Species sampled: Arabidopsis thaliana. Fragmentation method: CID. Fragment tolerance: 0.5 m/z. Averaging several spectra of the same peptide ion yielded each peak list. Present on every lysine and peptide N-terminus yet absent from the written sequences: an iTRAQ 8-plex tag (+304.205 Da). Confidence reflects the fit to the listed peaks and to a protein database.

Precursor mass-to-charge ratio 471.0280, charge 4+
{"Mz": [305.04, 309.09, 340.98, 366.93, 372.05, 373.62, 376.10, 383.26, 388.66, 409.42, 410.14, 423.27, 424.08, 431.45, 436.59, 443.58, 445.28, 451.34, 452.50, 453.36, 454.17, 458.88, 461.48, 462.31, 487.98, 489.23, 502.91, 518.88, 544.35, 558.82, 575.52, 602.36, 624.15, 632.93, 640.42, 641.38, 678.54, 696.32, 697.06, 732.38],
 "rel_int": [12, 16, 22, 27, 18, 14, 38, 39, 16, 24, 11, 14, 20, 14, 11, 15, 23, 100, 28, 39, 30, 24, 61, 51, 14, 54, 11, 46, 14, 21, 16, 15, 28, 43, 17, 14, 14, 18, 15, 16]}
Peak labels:
- 376.10: b1
- 383.26: y4++
- 451.34: y1
- 452.50: y1 M+1
- 461.48: y6++
- 489.23: b2
- 518.88: y7++
- 558.82: b8++
- 575.52: y8++
- 602.36: b9++
- 632.93: y9++
- 678.54: y3
- 697.06: y10++
- 732.38: b4
Possible identities: {"ALQDIDGVSNLK": "very high"}
Modified residues: only the fixed ones
Monoisotopic mass: 1880.0829 Da
Matched intensity: 50%
Cleavages seen: 9 of 11
Residues whose order the peaks leave open: G7-V8, N10-L11